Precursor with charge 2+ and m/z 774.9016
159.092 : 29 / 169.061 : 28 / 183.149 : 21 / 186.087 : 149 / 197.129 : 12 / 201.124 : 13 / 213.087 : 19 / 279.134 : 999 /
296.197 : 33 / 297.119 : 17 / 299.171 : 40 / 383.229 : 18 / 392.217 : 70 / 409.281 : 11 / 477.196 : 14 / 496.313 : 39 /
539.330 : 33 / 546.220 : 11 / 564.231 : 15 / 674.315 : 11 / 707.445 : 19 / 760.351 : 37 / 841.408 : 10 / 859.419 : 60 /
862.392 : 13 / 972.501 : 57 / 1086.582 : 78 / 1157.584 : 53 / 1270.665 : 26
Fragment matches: 279.13 is y2 +PY; 392.22 is y3 +L; 186.09 is b2 +GQ; 299.17 is b3 +L; 674.32 is b6 +PDY; 862.39 is b8 +TS; 1157.58 is b11 +PVV; 1270.67 is b12 +L; 169.06 is b2-NH3; 197.13 is PV internal; 213.09 is PD internal; 296.20 is PVV internal; 383.23 is SPVV internal; 409.28 is PVVL internal; 477.20 is PDYT internal; 564.23 is PDYTS internal
Best candidate: GQLPDYTSPVVLPY
ID confidence: fairly high
Not ruled out: n/a
Mods: none
Elemental formula: C73H109N15O22
Error: +1.0 ppm
Intensity explained: 78%
Backbone bonds with an ion: 6 of 13
Protein's organism: Mus musculus
Measured neutral mass: 1547.789 Da

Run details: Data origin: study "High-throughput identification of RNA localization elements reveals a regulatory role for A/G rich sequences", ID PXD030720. The sample analysed here came from Mus musculus. The sample: material: RNA pull-down eluate from differentiated neuronal cell lysate; extract: desthiobiotinylated RNA affinity purification. Digestion enzyme: trypsin. The instrument used was Q Exactive HF. These are deconvoluted peaks, so an ion of higher charge, the precursor included, can appear at its 1+ m/z.